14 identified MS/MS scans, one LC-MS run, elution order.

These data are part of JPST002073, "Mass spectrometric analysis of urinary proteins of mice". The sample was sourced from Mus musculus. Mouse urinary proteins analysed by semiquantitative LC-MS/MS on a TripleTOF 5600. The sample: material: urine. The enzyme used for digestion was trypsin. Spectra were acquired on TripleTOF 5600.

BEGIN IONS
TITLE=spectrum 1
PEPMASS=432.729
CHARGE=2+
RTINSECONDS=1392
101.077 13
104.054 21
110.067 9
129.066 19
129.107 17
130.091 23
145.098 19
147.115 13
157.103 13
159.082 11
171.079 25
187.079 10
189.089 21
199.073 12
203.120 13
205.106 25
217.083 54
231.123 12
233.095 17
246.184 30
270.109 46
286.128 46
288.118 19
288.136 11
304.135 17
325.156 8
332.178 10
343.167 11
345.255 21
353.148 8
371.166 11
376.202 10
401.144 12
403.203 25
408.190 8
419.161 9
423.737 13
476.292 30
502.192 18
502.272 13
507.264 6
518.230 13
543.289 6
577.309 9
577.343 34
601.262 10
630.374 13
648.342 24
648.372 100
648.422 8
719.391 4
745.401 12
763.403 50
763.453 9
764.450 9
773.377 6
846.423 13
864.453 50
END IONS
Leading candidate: TDATMVVK
Match confidence: 99%
Not ruled out: none
Formula: C36H65N9O13S | Matched intensity: 57% | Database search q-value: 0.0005 | Stretches of unproven order: none
Fragment matches: 147.115 -> y1 | 246.184 -> y2 | 345.255 -> y3 | 476.292 -> y4 | 577.343 -> y5 | 648.372 -> y6 | 763.403 -> y7 | 217.083 -> b2 | 288.118 -> b3 | 630.374 -> y6-H2O | 745.401 -> y7-H2O | 199.073 -> b2-H2O | 270.109 -> b3-H2O | 502.192 -> b5-H2O | 601.262 -> b6-H2O | 189.089 -> a2 | 864.453 -> parent | 233.095 -> TM internal | 304.135 -> ATM internal | 403.203 -> ATMV internal | 419.161 -> DATM internal | 104.054 -> immonium M

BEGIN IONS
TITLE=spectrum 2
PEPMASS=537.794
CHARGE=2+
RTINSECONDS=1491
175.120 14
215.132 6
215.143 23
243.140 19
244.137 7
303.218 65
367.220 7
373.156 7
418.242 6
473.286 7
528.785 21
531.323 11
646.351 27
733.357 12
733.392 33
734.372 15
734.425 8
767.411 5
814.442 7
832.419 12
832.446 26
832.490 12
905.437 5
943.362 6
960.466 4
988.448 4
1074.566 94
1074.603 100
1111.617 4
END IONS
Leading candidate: ELVSDLDKR
Match confidence: 99%
Not ruled out: none
Formula: C45H79N13O17 | Matched intensity: 41% | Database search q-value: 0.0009 | Stretches of unproven order: E1-L2
Fragment matches: 175.120 -> y1 | 303.218 -> y2 | 418.242 -> y3 | 531.323 -> y4 | 646.351 -> y5 | 733.392 -> y6 | 832.446 -> y7 | 814.442 -> y7-H2O | 215.143 -> a2 | 528.785 -> parent-H2O²⁺

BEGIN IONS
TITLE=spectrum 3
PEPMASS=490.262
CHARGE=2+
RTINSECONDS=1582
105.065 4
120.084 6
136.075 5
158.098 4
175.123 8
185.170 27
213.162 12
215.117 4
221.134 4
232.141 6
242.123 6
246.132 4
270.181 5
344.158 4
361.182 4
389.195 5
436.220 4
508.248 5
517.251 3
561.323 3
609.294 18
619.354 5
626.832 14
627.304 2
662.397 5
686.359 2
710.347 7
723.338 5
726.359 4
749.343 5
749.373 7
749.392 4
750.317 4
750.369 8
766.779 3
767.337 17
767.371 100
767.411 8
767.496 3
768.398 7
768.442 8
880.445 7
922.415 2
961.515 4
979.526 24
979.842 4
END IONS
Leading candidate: VIGTTFEGR
Match confidence: 99%
Not ruled out: none
Formula: C43H70N12O14 | Matched intensity: 51% | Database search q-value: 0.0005 | Stretches of unproven order: G8-R9
Fragment matches: 232.141 -> y2 | 361.182 -> y3 | 508.248 -> y4 | 609.294 -> y5 | 710.347 -> y6 | 767.371 -> y7 | 880.445 -> y8 | 213.162 -> b2 | 270.181 -> b3 | 619.354 -> b6 | 215.117 -> y2-NH3 | 344.158 -> y3-NH3 | 749.343 -> y7-H2O | 979.526 -> parent

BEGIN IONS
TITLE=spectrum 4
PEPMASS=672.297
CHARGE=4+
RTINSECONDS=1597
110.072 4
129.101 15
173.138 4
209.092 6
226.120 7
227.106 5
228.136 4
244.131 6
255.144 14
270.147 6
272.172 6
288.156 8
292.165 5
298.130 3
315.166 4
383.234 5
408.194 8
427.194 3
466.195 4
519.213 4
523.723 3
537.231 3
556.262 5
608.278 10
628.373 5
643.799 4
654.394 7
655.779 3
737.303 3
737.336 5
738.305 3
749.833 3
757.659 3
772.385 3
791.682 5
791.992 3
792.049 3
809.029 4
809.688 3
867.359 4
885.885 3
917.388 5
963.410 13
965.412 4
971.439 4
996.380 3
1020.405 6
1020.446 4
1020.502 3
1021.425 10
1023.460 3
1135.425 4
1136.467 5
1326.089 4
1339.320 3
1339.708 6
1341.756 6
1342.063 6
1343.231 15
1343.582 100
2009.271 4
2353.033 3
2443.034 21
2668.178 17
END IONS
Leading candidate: DKATFGC(+57.02)HETYKLDGPEEAEC(+57.02)TK
Match confidence: 99%
Not ruled out: none
Formula: C113H172N30O42S2 | Matched intensity: 28% | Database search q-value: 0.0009 | Stretches of unproven order: D1-K2, F5-H8, T10-Y11, K12-D14, P16-E17, C21-K23
Fragment matches: 408.194 -> y3 | 537.231 -> y4 | 608.278 -> y5 | 737.303 -> y6 | 963.410 -> y8 | 1020.446 -> y9 | 757.659 -> y19³⁺ | 2443.034 -> y21 | 244.131 -> b2 | 315.166 -> b3 | 917.388 -> b8 | 523.723 -> b9²⁺ | 655.779 -> b11²⁺ | 556.262 -> b14³⁺ | 129.101 -> y1-H2O | 519.213 -> y4-H2O | 226.120 -> b2-H2O | 227.106 -> b2-NH3 | 110.072 -> immonium H

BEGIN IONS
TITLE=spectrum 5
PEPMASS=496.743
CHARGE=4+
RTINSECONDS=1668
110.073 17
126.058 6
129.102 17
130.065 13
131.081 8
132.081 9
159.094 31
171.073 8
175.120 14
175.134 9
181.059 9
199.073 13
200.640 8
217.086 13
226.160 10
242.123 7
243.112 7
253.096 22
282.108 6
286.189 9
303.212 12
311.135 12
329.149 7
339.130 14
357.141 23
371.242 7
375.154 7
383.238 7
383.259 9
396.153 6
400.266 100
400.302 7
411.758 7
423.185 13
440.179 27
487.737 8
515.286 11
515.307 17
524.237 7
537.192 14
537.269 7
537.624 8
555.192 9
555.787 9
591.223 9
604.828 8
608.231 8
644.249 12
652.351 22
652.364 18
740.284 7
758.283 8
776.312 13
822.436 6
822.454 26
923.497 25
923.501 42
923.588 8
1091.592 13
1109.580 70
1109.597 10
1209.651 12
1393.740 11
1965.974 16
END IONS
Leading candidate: ESGTTDANVWTGLHDPKR
Match confidence: 99%
Not ruled out: none
Formula: C84H130N26O30 | Matched intensity: 55% | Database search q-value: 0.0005 | Stretches of unproven order: E1-S2, G3-T4, T5-D6, A7-N8, G12-L13
Fragment matches: 175.120 -> y1 | 303.212 -> y2 | 400.266 -> y3 | 200.640 -> y3²⁺ | 515.286 -> y4 | 652.351 -> y5 | 822.454 -> y7 | 923.501 -> y8 | 1109.580 -> y9 | 604.828 -> y10²⁺ | 1393.740 -> y12 | 537.269 -> y14³⁺ | 217.086 -> b2 | 375.154 -> b4 | 591.223 -> b6 | 776.312 -> b8 | 286.189 -> y2-NH3 | 383.238 -> y3-NH3 | 1091.592 -> y9-H2O | 199.073 -> b2-H2O | 357.141 -> b4-H2O | 644.249 -> b7-H2O | 758.283 -> b8-H2O | 110.073 -> immonium H | 159.094 -> immonium W

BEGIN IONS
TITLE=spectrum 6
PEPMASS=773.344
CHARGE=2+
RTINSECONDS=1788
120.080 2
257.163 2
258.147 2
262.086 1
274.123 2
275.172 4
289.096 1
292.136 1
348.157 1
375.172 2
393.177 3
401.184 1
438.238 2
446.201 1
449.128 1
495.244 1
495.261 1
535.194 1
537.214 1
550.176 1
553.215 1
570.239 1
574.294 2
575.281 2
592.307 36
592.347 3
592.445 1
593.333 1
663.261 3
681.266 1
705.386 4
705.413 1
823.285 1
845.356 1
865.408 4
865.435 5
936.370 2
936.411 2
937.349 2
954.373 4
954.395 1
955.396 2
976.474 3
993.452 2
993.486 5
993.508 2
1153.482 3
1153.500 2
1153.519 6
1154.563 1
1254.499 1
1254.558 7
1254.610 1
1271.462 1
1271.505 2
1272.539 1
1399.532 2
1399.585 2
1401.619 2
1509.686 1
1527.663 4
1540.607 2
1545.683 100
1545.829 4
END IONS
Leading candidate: GSFTC(+57.02)QC(+57.02)LPGYQK
Match confidence: 99%
Not ruled out: none
Formula: C66H100N18O21S2 | Matched intensity: 81% | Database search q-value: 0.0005 | Stretches of unproven order: G1-S2
Fragment matches: 275.172 -> y2 | 438.238 -> y3 | 495.261 -> y4 | 592.307 -> y5 | 705.386 -> y6 | 865.435 -> y7 | 993.486 -> y8 | 1153.519 -> y9 | 1254.558 -> y10 | 1401.619 -> y11 | 393.177 -> b4 | 553.215 -> b5 | 681.266 -> b6 | 954.373 -> b8 | 1271.505 -> b11 | 1399.585 -> b12 | 257.163 -> y2-H2O | 258.147 -> y2-NH3 | 575.281 -> y5-NH3 | 976.474 -> y8-NH3 | 274.123 -> b3-H2O | 375.172 -> b4-H2O | 535.194 -> b5-H2O | 663.261 -> b6-H2O | 823.285 -> b7-H2O | 936.370 -> b8-H2O | 937.349 -> b8-NH3 | 1254.499 -> b11-NH3 | 1545.683 -> parent | 262.086 -> TC(+57.02) internal | 289.096 -> C(+57.02)Q internal | 449.128 -> C(+57.02)QC(+57.02) internal | 537.214 -> FTC(+57.02)Q internal | 550.176 -> TC(+57.02)QC(+57.02) internal | 120.080 -> immonium F

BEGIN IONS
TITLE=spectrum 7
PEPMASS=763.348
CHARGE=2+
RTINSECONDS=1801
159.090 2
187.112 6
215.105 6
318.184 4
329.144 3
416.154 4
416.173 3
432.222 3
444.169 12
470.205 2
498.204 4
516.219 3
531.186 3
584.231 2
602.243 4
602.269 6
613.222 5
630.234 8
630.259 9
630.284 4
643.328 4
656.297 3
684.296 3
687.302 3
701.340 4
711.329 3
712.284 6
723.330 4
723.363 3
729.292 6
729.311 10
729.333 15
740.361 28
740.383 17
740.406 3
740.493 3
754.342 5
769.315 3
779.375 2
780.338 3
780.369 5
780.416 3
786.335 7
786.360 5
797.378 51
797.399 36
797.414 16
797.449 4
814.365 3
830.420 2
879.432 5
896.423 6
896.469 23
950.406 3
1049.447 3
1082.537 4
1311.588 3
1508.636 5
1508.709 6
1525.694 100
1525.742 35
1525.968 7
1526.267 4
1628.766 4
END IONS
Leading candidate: DVNDWVGPPNNNGK
Match confidence: 99%
Not ruled out: none
Formula: C65H96N20O23 | Matched intensity: 52% | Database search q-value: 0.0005 | Stretches of unproven order: D1-V2, P9-N10, N11-K14
Fragment matches: 432.222 -> y4 | 643.328 -> y6 | 740.361 -> y7 | 797.399 -> y8 | 896.469 -> y9 | 1082.537 -> y10 | 1311.588 -> y12 | 656.297 -> y12²⁺ | 215.105 -> b2 | 329.144 -> b3 | 444.169 -> b4 | 630.259 -> b5 | 729.311 -> b6 | 786.335 -> b7 | 723.330 -> y7-NH3 | 780.369 -> y8-NH3 | 879.432 -> y9-NH3 | 613.222 -> b5-NH3 | 712.284 -> b6-NH3 | 769.315 -> b7-NH3 | 754.342 -> parent-H2O²⁺ | 1525.694 -> parent | 416.154 -> NDW internal | 159.090 -> immonium W

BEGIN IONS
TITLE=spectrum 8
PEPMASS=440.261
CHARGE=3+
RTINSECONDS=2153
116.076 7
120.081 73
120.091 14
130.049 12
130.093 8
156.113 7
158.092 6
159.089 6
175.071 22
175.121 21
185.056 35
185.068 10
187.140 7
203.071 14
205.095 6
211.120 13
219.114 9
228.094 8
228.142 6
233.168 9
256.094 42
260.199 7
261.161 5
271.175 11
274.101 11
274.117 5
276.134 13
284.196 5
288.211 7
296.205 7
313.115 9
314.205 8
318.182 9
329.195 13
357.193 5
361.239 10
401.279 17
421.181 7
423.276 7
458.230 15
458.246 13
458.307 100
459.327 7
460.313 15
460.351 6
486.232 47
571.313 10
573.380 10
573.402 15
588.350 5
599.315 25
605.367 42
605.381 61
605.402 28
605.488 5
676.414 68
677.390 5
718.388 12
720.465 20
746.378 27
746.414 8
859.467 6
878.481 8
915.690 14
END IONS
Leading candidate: AREEIFLVTLK
Match confidence: 99%
Not ruled out: none
Formula: C61H103N15O17 | Matched intensity: 28% | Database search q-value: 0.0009 | Stretches of unproven order: A1-R2, L10-K11
Fragment matches: 260.199 -> y2 | 361.239 -> y3 | 460.313 -> y4 | 573.402 -> y5 | 720.465 -> y6 | 228.142 -> b2 | 357.193 -> b3 | 486.232 -> b4 | 599.315 -> b5 | 746.378 -> b6 | 859.467 -> b7 | 211.120 -> b2-NH3 | 329.195 -> a3 | 718.388 -> a6 | 314.205 -> LVT internal | 120.081 -> immonium F

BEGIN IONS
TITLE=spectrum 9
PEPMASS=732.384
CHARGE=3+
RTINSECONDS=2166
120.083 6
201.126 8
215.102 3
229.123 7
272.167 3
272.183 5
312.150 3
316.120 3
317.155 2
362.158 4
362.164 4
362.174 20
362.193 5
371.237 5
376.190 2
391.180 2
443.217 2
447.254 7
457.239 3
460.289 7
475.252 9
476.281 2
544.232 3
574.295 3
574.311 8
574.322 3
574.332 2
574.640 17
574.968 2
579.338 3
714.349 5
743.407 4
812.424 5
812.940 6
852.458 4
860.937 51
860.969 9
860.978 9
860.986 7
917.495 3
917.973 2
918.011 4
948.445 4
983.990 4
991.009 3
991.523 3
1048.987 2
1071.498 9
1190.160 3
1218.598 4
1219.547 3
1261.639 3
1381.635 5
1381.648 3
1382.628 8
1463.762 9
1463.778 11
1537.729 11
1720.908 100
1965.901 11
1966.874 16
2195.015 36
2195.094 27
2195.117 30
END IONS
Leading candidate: VDFLPPVGVENREPADATIR
Match confidence: 90%
Not ruled out: none
Formula: C97H155N27O31 | Matched intensity: 39% | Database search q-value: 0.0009 | Stretches of unproven order: V1-D2, P6-E13, P14-D16, A17-R20
Fragment matches: 460.289 -> y4 | 743.407 -> y7 | 812.424 -> y15²⁺ | 1720.908 -> y16 | 860.937 -> y16²⁺ | 917.495 -> y17²⁺ | 991.009 -> y18²⁺ | 215.102 -> b2 | 362.174 -> b3 | 475.252 -> b4 | 371.237 -> y3-H2O | 457.239 -> b4-H2O | 120.083 -> immonium F

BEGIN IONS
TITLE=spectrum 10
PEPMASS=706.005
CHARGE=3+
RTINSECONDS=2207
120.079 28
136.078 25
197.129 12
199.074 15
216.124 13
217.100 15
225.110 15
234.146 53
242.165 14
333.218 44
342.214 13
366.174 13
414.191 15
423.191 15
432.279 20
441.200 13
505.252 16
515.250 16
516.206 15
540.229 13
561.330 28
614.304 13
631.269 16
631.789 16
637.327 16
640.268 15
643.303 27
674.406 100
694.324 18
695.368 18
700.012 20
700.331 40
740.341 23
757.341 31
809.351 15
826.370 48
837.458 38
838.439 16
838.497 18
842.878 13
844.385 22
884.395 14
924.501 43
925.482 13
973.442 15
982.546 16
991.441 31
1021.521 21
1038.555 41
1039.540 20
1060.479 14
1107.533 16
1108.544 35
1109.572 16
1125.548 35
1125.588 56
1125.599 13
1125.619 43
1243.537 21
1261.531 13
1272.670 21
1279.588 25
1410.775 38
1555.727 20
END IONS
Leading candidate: QLSEGQNSFSNSYLEVVSK
Match confidence: 99%
Not ruled out: none
Formula: C91H142N24O34 | Matched intensity: 60% | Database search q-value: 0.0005 | Stretches of unproven order: Q1-G5, S18-K19
Fragment matches: 234.146 -> y2 | 333.218 -> y3 | 432.279 -> y4 | 561.330 -> y5 | 674.406 -> y6 | 837.458 -> y7 | 924.501 -> y8 | 1038.555 -> y9 | 1125.588 -> y10 | 1272.670 -> y11 | 515.250 -> b5 | 643.303 -> b6 | 757.341 -> b7 | 844.385 -> b8 | 991.441 -> b9 | 1279.588 -> b12 | 1555.727 -> b14 | 1021.521 -> y9-NH3 | 1108.544 -> y10-NH3 | 441.200 -> b4-NH3 | 740.341 -> b7-NH3 | 826.370 -> b8-H2O | 973.442 -> b9-H2O | 1060.479 -> b10-H2O | 1261.531 -> b12-H2O | 700.012 -> parent-H2O³⁺ | 700.331 -> parent-NH3³⁺ | 120.079 -> immonium F | 136.078 -> immonium Y

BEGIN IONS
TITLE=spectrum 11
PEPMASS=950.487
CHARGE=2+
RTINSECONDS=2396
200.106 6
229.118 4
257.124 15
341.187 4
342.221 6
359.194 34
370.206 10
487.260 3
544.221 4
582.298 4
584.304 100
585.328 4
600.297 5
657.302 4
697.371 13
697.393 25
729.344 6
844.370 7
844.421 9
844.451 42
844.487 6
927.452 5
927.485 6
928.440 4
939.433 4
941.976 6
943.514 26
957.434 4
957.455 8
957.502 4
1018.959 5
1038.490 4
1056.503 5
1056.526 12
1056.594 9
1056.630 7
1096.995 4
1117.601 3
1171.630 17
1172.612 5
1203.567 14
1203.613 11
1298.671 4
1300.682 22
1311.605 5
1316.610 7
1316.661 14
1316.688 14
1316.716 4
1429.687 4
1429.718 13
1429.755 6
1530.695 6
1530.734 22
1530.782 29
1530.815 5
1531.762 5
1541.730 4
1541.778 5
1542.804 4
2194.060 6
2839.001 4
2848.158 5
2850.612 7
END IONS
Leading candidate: AQGLTEEDIVFLPQPDK
Match confidence: 99%
Not ruled out: none
Formula: C85H134N20O29 | Matched intensity: 68% | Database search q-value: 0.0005 | Stretches of unproven order: A1-Q2, P15-K17
Fragment matches: 359.194 -> y3 | 487.260 -> y4 | 584.304 -> y5 | 697.393 -> y6 | 844.451 -> y7 | 943.514 -> y8 | 1056.594 -> y9 | 1171.630 -> y10 | 1300.682 -> y11 | 1429.718 -> y12 | 1530.782 -> y13 | 200.106 -> b2 | 257.124 -> b3 | 370.206 -> b4 | 600.297 -> b6 | 729.344 -> b7 | 844.370 -> b8 | 957.455 -> b9 | 1056.526 -> b10 | 1203.567 -> b11 | 1316.661 -> b12 | 1541.778 -> b14 | 341.187 -> y3-H2O | 582.298 -> b6-H2O | 939.433 -> b9-H2O | 1038.490 -> b10-H2O | 1298.671 -> b12-H2O | 941.976 -> parent-NH3²⁺ | 229.118 -> DI internal

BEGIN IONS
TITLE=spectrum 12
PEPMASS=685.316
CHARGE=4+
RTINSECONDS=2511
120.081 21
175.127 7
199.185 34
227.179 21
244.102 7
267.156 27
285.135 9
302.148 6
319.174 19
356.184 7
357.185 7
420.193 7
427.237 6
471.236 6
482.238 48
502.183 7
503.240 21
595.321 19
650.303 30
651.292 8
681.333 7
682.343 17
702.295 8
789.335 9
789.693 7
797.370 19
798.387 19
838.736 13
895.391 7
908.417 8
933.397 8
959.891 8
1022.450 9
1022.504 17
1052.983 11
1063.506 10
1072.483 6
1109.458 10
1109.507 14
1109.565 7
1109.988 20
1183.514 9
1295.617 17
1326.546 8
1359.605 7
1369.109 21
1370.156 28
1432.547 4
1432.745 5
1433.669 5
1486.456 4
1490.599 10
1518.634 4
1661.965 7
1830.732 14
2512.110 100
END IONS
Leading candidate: LIFFDGEEAFHHWSPQDSLYGSR
Match confidence: 90%
Not ruled out: none
Formula: C127H172N32O37 | Matched intensity: 50% | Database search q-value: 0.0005 | Stretches of unproven order: F3-H12, P15-Q16, G21-R23
Fragment matches: 319.174 -> y3 | 482.238 -> y4 | 595.321 -> y5 | 682.343 -> y6 | 797.370 -> y7 | 1022.504 -> y9 | 1109.507 -> y10 | 1295.617 -> y11 | 2512.110 -> y21 | 227.179 -> b2 | 1072.483 -> b18²⁺ | 302.148 -> y3-NH3 | 908.417 -> y8-NH3 | 503.240 -> y9-NH3²⁺ | 199.185 -> a2 | 285.135 -> FH internal | 120.081 -> immonium F

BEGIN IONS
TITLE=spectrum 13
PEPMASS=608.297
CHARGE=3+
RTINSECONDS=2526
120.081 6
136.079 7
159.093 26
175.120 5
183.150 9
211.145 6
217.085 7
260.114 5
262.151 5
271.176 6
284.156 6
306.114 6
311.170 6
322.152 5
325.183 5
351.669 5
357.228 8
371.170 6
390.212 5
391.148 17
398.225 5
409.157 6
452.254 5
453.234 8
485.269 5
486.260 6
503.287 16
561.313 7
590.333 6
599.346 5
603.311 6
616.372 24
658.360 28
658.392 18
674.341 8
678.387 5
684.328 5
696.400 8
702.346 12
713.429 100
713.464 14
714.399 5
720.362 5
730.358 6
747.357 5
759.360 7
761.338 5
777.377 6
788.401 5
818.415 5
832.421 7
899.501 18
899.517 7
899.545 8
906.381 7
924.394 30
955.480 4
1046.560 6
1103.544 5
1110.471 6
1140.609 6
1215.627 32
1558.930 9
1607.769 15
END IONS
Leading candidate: FTC(+57.02)PLTGM(+15.99)WPINTLR
Match confidence: 99%
Not ruled out: none
Formula: C82H127N21O22S2 | Matched intensity: 48% | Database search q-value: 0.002 | Stretches of unproven order: F1-C3, P4-G7, N12-L14
Fragment matches: 175.120 -> y1 | 503.287 -> y4 | 616.372 -> y5 | 713.429 -> y6 | 899.517 -> y7 | 1046.560 -> y8 | 409.157 -> b3 | 924.394 -> b8 | 1110.471 -> b9 | 271.176 -> y2-NH3 | 486.260 -> y4-NH3 | 599.346 -> y5-NH3 | 696.400 -> y6-NH3 | 1140.609 -> y10-CH4SO | 391.148 -> b3-H2O | 759.360 -> b7-H2O | 906.381 -> b8-H2O | 183.150 -> PL-CO internal | 211.145 -> PL internal | 306.114 -> TGM(+15.99) internal | 120.081 -> immonium F | 159.093 -> immonium W

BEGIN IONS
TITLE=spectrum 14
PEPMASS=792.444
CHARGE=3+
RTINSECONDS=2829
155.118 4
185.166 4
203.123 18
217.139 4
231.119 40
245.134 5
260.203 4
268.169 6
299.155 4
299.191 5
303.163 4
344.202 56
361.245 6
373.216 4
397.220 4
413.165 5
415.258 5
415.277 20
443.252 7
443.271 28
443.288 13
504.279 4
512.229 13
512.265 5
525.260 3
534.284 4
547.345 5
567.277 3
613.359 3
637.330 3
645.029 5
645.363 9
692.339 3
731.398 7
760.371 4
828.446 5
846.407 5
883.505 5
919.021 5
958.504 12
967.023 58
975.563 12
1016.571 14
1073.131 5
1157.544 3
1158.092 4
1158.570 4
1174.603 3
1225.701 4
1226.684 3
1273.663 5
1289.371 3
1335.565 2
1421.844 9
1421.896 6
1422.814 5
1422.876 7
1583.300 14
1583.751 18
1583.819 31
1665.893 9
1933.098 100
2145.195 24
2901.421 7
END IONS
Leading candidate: VMLVPAVEDPVHISEVISVTLK
Match confidence: 90%
Not ruled out: none
Formula: C108H183N25O32S | Matched intensity: 64% | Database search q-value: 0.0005 | Stretches of unproven order: V1-M2, P5-V7, E8-D9, P10-V11, H12-I13, S14-I17, T20-K22
Fragment matches: 361.245 -> y3 | 547.345 -> y5 | 975.563 -> y9 | 1225.701 -> y11 | 613.359 -> y11²⁺ | 1421.844 -> y13 | 1665.893 -> y15 | 1933.098 -> y18 | 967.023 -> y18²⁺ | 1016.571 -> y19²⁺ | 2145.195 -> y20 | 1073.131 -> y20²⁺ | 231.119 -> b2 | 344.202 -> b3 | 443.271 -> b4 | 958.504 -> b18²⁺ | 443.288 -> y4-NH3 | 203.123 -> a2 | 415.277 -> a4 | 217.139 -> ML-CO internal | 245.134 -> ML internal